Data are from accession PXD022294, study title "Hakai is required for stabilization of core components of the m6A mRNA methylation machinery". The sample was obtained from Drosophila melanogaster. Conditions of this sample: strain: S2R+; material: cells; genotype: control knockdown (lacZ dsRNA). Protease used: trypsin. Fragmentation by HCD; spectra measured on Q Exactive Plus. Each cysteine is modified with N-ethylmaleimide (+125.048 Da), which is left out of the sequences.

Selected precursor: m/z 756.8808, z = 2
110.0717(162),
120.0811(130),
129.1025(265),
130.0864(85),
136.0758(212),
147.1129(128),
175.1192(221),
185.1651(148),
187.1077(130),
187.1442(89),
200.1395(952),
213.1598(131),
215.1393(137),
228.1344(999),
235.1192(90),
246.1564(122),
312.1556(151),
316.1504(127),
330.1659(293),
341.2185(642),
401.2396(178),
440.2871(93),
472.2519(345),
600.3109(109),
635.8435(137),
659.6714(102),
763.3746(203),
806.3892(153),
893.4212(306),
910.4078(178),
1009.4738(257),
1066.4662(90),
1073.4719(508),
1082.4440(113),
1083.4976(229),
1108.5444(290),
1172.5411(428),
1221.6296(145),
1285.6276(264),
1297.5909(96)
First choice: NIIVYM(ox)YQPEAR
Probability: 0.99
Competing matches: nothing close
Modified residues: oxidation on M6
Formula: C68H105N17O20S
Calculated monoisotopic mass: 1511.7443 Da
Precursor error: +1.8 ppm
Matched intensity: 66%
Cleavages seen: 9 of 11
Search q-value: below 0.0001
Protein's organism: Drosophila melanogaster
Neutral mass: 1511.747 Da
Identified fragments:
110.0717(162) (?),
120.0811(130) (?),
129.1025(265) (?),
130.0864(85) (?),
136.0758(212) (imm Y),
147.1129(128) (?),
175.1192(221) (y_1),
185.1651(148) (internal-IV-CO),
187.1077(130) (?),
187.1442(89) (?),
200.1395(952) (a_2),
213.1598(131) (internal-IV),
215.1393(137) (?),
228.1344(999) (b_2),
235.1192(90) (?),
246.1564(122) (y_2),
312.1556(151) (?),
316.1504(127) (?),
330.1659(293) (?),
341.2185(642) (b_3),
401.2396(178) (?),
440.2871(93) (b_4),
472.2519(345) (y_4),
600.3109(109) (y_5),
635.8435(137) (?),
659.6714(102) (?),
763.3746(203) (y_6),
806.3892(153) (?),
893.4212(306) (?),
910.4078(178) (y_7),
1009.4738(257) (y_8-CH4SO),
1066.4662(90) (?),
1073.4719(508) (y_8),
1082.4440(113) (?),
1083.4976(229) (?),
1108.5444(290) (y_9-CH4SO),
1172.5411(428) (y_9),
1221.6296(145) (y_10-CH4SO),
1285.6276(264) (y_10),
1297.5909(96) (?)